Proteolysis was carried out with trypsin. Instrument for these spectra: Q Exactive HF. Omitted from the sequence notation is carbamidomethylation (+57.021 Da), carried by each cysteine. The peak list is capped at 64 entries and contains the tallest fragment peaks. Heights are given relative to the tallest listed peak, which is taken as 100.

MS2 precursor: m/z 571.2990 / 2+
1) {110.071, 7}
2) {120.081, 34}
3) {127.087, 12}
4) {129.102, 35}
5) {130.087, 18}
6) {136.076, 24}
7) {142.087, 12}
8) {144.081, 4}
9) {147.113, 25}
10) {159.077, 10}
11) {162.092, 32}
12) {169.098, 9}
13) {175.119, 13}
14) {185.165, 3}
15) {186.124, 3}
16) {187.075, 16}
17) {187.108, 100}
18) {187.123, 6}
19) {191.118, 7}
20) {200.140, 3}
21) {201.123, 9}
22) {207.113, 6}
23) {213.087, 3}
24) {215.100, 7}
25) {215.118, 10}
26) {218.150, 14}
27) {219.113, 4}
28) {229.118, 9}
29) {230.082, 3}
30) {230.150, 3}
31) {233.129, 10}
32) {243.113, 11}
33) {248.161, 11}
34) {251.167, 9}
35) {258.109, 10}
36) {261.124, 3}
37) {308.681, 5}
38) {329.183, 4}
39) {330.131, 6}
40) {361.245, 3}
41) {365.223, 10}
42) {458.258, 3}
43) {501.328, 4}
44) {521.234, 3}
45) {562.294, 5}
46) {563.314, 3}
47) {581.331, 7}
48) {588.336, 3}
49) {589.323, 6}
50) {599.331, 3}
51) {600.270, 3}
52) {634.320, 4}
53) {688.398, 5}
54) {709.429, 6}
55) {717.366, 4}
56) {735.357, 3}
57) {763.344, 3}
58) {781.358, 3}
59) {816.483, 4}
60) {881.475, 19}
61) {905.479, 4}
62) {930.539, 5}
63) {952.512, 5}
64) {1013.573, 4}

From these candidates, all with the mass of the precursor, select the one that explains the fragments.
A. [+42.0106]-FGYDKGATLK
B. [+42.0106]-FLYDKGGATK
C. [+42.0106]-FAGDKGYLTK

Option C. Count of matched b and y ions: 4 for A, 3 for B and 9 for C.

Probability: 90%
Matched peaks: 147.113 y1 | 248.161 y2 | 361.245 y3 | 581.331 y5 | 709.429 y6 | 881.475 y8 | 952.512 y9 | 261.124 b2 | 781.358 b7 | 129.102 y1-H2O | 130.087 y1-NH3 | 230.150 y2-H2O | 563.314 y5-H2O | 243.113 b2-H2O | 763.344 b7-H2O | 162.092 a1 | 233.129 a2 | 562.294 precursor-H2O++ | 120.081 immonium F | 136.076 immonium Y